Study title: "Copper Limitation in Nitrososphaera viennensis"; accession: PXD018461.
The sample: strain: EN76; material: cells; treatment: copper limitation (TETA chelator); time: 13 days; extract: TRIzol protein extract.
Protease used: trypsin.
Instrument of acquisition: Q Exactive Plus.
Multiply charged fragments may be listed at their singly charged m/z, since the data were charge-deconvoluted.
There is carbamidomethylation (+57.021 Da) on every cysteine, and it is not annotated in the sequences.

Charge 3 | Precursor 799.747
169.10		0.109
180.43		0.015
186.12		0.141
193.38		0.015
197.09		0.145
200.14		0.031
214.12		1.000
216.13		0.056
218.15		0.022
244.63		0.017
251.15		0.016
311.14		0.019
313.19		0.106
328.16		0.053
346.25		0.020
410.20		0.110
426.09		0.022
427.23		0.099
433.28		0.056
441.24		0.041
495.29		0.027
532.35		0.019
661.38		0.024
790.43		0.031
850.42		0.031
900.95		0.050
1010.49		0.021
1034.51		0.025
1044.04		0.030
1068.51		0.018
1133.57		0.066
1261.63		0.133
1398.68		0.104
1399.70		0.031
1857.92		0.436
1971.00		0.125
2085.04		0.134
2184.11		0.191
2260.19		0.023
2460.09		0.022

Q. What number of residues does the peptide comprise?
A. It has 22 residues.

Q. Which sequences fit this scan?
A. VNVNIGTSTLHQDLDEEVSKAK
Posterior probability: 99%
Next best: none in contention

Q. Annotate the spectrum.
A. y2 at 218.15, y3 at 346.25, y4 at 433.28, y5 at 532.35, y6 at 661.38, y7 at 790.43, y10 at 1133.57, y11 at 1261.63, y12 at 1398.68, y15++ at 850.42, y16++ at 900.95, y17 at 1857.92, y18 at 1971.00, y19 at 2085.04, y20 at 2184.11, b2 at 214.12, b3 at 313.19, b4 at 427.23, y2-H2O at 200.14, y19-NH3++ at 1034.51, b2-NH3 at 197.09, b4-NH3 at 410.20, a2 at 186.12, internal SK at 216.13, internal NVN at 328.16, internal NVNI at 441.24

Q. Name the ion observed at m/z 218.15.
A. The ion y2 gives the peak at m/z 218.15; it corresponds to the last 2 residues (AK), charge 1+.

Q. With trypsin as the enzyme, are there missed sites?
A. 1 (after K20).

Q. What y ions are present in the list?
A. y2, y3, y4, y5, y6, y7, y10, y11, y12, y15, y16, y17, y18, y19 and y20.

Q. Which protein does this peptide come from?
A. Phosphomethylpyrimidine synthase (thiC, A0A060HMT3), residues 74 to 95.